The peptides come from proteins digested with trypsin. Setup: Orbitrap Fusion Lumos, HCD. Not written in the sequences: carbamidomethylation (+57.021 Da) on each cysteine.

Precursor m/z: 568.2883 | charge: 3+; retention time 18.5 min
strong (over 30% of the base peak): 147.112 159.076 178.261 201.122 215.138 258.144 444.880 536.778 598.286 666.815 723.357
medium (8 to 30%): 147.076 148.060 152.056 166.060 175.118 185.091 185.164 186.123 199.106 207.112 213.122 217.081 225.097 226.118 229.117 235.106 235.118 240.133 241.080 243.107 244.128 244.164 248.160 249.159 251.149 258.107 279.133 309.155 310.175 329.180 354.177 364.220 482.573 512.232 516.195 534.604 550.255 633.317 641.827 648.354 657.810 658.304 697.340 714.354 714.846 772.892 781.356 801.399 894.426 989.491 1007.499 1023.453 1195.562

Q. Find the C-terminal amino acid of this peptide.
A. The residue is lysine (K).

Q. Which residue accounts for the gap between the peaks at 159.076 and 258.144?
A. gap=99.068; residue=valine (V); residue mass=99.068

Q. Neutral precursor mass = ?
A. Using (m/z − 1.00728) × 3, the mass is 1701.843 Da.

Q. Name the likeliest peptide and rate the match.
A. TGVIHSGRDDLNQYK
Posterior probability: 99%
Runners-up: none close

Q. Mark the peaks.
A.
* 147.112 = y1+
* 310.175 = y2+
* 1195.562 = y10+
* 598.286 = y10++
* 666.815 = y11++
* 723.357 = y12++
* 482.573 = y12+++
* 772.892 = y13++
* 801.399 = y14++
* 534.604 = y14+++
* 159.076 = b2+
* 258.144 = b3+
* 633.317 = b12++
* 697.340 = b13++
* 147.076 = y2-NH3++
* 657.810 = y11-H2O++
* 658.304 = y11-NH3++
* 714.354 = y12-H2O++
* 714.846 = y12-NH3++
* 240.133 = b3-H2O+
* 201.122 = internal-DL-CO
* 225.097 = internal-HS
* 229.117 = internal-DL
* 243.107 = internal-NQ
* 251.149 = internal-IH